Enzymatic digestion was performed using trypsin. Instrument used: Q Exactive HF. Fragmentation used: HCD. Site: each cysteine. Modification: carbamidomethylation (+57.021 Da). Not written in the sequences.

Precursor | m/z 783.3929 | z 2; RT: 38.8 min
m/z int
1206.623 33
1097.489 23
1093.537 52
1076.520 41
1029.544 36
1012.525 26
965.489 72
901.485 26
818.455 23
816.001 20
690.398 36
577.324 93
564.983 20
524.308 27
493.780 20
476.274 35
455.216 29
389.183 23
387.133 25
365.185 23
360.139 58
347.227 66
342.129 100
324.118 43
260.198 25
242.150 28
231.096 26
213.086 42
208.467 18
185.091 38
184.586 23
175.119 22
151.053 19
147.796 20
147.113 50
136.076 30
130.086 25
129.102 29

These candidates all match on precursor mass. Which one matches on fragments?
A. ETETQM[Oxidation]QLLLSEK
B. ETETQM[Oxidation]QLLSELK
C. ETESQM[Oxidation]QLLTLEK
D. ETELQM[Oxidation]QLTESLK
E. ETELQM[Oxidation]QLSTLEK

Chosen: D (ETELQM[Oxidation]QLTESLK). Series b and y, matched ions: 5 for A, 6 for B, 4 for C, 12 for D and 9 for E.

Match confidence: near certain
Assigned peaks: 147.113 y1+, 260.198 y2+, 347.227 y3+, 476.274 y4+, 577.324 y5+, 690.398 y6+, 818.455 y7+, 965.489 y8+, 1093.537 y9+, 1206.623 y10+, 231.096 b2+, 360.139 b3+, 129.102 y1-H2O+, 130.086 y1-NH3+, 1076.520 y9-NH3+, 213.086 b2-H2O+, 342.129 b3-H2O+, 455.216 b4-H2O+, 242.150 internal LQ, 389.183 internal LQM[Oxidation]